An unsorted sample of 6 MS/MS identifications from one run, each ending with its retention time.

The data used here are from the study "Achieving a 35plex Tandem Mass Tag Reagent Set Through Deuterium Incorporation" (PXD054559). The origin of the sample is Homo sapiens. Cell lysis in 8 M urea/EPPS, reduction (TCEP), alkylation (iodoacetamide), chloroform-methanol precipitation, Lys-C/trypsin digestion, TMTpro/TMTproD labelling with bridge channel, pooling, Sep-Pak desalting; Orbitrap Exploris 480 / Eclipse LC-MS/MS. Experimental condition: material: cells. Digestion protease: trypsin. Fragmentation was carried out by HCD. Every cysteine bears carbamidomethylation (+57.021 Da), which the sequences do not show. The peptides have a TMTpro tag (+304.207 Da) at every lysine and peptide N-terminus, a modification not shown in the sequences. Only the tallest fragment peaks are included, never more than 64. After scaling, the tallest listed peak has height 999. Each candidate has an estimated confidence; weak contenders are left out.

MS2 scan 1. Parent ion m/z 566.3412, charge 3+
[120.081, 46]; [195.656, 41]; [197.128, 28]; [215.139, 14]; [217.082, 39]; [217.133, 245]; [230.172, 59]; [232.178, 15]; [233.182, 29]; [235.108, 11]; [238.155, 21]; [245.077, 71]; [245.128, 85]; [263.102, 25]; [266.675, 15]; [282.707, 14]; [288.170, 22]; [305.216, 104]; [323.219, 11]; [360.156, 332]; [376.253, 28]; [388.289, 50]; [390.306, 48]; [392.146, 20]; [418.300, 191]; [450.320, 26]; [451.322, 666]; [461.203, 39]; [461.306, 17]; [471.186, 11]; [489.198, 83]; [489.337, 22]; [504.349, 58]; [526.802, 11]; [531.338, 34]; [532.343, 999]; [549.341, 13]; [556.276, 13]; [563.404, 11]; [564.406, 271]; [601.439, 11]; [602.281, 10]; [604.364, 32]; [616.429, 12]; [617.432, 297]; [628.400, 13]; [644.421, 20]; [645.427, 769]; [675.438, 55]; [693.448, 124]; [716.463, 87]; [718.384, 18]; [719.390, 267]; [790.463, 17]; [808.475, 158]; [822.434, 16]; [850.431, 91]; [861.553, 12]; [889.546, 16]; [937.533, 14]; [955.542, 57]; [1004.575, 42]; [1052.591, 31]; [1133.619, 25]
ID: INIPFDELK
Assignment confidence: 99%
Peak assignments: imm(F) 120.08; int(DE-28) 217.08; int(PF-28) 217.13; int(FD-28) 235.11; int(DE) 245.08; int(PF) 245.13; int(FD) 263.10; y_2(2+) 282.71; tag ion 305.22; int(PFD) 360.16; a_1 390.31; int(FDE) 392.15; b_1 418.30; y_1 451.32; int(PFDE) 489.20; a_2 504.35; y_6(2+) 526.80; b_2 532.34; y_2 564.41; int(PFDEL) 602.28; a_3 617.43; b_3-17 628.40; b_3 645.43; y_3-18 675.44; y_3 693.45; y_4-18 790.46; y_4 808.48; a_5 861.55; b_5 889.55; y_5-18 937.53; y_5 955.54; b_6 1004.58; y_6 1052.59; b_7 1133.62
Recorded at 84.7 min

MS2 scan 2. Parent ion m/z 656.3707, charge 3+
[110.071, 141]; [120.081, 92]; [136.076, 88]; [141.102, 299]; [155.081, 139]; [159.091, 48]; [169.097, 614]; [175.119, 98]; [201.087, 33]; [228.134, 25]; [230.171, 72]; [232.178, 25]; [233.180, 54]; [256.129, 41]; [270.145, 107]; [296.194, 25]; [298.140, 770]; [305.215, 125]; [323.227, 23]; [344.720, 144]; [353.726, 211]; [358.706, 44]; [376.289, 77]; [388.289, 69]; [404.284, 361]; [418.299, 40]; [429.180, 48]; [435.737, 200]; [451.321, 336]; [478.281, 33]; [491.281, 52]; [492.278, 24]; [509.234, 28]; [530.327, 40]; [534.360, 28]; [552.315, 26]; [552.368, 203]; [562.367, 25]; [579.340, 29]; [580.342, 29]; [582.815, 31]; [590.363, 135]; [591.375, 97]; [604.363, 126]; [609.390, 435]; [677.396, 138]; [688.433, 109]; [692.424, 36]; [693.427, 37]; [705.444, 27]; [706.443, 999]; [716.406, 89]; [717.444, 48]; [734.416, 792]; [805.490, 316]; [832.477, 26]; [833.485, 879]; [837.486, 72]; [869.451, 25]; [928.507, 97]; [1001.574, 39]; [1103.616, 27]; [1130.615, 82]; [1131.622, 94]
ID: VWSGVPAEMPGTK
Assignment confidence: 99%
Peak assignments: int(PA-28) 141.10; int(PG) 155.08; imm(W) 159.09; int(PA) 169.10; int(AE) 201.09; int(PGT) 256.13; y_3-18(2+) 296.19; int(PAE) 298.14; tag ion 305.22; y_4-18(2+) 344.72; y_4(2+) 353.73; a_1 376.29; b_1 404.28; int(PAEM) 429.18; y_1 451.32; y_2-18 534.36; y_2 552.37; a_2 562.37; b_2 590.36; y_3-18 591.38; y_3 609.39; b_3 677.40; y_4-18 688.43; y_4 706.44; b_4-18 716.41; b_4 734.42; a_5 805.49; b_5 833.49; y_5 837.49; b_7 1001.57; b_8 1130.62; b_8 13C 1131.62
Recorded at 65.1 min

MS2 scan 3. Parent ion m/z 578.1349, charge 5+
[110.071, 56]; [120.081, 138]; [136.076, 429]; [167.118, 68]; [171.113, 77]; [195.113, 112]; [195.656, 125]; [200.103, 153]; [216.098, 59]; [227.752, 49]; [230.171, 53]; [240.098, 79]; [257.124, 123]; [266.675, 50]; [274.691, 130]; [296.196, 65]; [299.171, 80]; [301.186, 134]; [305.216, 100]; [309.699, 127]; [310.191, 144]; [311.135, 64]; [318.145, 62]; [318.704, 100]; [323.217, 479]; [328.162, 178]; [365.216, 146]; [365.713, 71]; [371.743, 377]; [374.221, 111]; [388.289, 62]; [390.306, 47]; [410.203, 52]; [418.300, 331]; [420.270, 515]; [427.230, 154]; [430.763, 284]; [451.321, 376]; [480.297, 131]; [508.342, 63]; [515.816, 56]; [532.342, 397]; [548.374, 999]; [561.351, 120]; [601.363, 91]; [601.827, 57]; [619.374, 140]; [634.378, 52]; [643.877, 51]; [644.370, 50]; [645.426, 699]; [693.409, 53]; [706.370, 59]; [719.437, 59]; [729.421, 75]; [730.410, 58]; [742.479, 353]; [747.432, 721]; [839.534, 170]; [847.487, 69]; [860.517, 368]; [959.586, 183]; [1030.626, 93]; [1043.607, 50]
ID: INSQLVAQQVAQQYATPPPPK
Assignment confidence: 99%
Peak assignments: imm(Y) 136.08; int(PP-28) 167.12; int(VA) 171.11; int(PP) 195.11; int(AQ) 200.10; int(SQ) 216.10; int(QQ) 257.12; y_2(2+) 274.69; int(VAQ) 299.17; tag ion 305.22; y_3(2+) 323.22; int(AQQ) 328.16; y_4(2+) 371.74; a_1 390.31; b_1 418.30; y_5(2+) 420.27; int(VAQQ) 427.23; y_1 451.32; b_2 532.34; y_2 548.37; b_3-18 601.36; b_3 619.37; y_3 645.43; a_4 719.44; b_4-18 729.42; b_4-17 730.41; y_4 742.48; b_4 747.43; y_5 839.53; b_5 860.52; b_6 959.59; b_7 1030.63
Recorded at 67.2 min

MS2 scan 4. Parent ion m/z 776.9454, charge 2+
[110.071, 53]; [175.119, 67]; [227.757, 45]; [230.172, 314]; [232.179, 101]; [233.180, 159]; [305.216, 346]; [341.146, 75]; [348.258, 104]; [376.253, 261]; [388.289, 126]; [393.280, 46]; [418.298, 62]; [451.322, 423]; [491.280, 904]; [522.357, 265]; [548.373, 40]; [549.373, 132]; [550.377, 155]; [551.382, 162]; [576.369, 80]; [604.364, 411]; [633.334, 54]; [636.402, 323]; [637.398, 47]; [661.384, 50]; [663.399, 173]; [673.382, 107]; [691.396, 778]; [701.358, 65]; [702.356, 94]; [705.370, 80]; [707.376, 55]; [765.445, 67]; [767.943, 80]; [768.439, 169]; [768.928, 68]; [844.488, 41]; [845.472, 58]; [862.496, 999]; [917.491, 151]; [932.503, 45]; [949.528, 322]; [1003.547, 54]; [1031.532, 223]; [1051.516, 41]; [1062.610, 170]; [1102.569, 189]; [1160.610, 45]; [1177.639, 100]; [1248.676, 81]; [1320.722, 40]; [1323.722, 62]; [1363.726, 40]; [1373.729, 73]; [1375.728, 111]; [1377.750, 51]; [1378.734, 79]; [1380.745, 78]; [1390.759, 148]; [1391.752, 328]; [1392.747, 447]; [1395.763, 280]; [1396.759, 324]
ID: ADLSPENAK
Assignment confidence: 99%
Peak assignments: tag ion 305.22; int(PEN) 341.15; a_1 348.26; b_1 376.25; y_1 451.32; b_2 491.28; y_2 522.36; a_3 576.37; b_3 604.36; y_3 636.40; a_4 663.40; b_4-18 673.38; b_4 691.40; y_4 765.45; precursor-18(2+) 767.94; precursor-17(2+) 768.44; y_5-18 844.49; y_5-17 845.47; y_5 862.50; b_6 917.49; y_6-17 932.50; y_6 949.53; b_7 1031.53; y_7 1062.61; b_8 1102.57; y_8-17 1160.61; y_8 1177.64
Recorded at 26.3 min

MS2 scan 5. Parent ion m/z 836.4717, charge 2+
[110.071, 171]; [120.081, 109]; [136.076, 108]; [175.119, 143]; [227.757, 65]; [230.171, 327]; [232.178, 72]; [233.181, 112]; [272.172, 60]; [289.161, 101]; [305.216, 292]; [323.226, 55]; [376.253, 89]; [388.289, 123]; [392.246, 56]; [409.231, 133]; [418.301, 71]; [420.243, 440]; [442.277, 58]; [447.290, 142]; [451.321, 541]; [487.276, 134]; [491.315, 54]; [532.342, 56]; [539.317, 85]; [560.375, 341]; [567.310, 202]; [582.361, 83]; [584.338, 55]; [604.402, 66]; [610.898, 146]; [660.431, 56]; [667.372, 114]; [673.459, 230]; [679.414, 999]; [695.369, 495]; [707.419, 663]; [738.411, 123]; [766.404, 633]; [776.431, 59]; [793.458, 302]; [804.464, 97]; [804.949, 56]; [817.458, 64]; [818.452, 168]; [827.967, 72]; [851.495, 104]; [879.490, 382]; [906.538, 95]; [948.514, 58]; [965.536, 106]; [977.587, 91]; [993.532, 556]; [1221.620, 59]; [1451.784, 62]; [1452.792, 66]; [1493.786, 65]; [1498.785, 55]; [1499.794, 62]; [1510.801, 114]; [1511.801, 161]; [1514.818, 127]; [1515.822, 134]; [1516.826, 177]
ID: DFQALNPMK
Assignment confidence: 99%
Peak assignments: imm(F) 120.08; tag ion 305.22; a_1 392.25; b_1 420.24; y_1 451.32; a_2 539.32; b_2 567.31; y_2 582.36; a_3 667.37; y_3 679.41; b_3 695.37; a_4 738.41; b_4 766.40; y_4-17 776.43; y_4 793.46; precursor-17(2+) 827.97; a_5 851.50; b_5 879.49; y_5 906.54; a_6 965.54; y_6 977.59; b_6 993.53; b_8 1221.62
Recorded at 59.2 min

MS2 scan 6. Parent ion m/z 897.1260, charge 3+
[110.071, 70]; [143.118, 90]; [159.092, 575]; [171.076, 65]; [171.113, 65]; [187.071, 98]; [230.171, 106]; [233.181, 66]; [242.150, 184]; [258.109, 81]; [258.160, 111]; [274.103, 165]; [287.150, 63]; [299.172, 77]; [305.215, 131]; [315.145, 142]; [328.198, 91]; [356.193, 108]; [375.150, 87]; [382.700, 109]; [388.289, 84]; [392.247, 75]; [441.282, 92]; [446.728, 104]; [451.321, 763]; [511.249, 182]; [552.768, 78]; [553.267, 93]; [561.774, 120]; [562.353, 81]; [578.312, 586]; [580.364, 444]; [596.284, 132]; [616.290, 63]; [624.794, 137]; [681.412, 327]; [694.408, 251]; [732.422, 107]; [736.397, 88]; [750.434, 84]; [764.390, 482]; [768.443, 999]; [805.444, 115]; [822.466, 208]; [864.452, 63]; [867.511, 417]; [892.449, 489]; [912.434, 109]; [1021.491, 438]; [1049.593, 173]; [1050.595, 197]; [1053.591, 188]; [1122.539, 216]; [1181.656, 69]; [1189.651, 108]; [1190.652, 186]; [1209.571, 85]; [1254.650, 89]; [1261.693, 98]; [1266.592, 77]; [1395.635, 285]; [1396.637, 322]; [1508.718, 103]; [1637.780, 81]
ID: SGEWQETSGEIQWVSTEK
Assignment confidence: 99%
Peak assignments: imm(W) 159.09; int(GE) 187.07; int(IQ) 242.15; int(QE) 258.11; int(SGE) 274.10; int(WQ-28) 287.15; tag ion 305.22; int(WQ) 315.15; int(ETSG) 375.15; b_1 392.25; y_1 451.32; y_2-18 562.35; b_3 578.31; y_2 580.36; y_3 681.41; a_4 736.40; y_4-18 750.43; b_4 764.39; y_4 768.44; a_5 864.45; y_5 867.51; b_5 892.45; b_6 1021.49; y_6 1053.59; b_7 1122.54; y_7 1181.66; b_8 1209.57; b_9 1266.59; b_10 1395.64; b_10 13C 1396.64; b_11 1508.72
Recorded at 65.2 min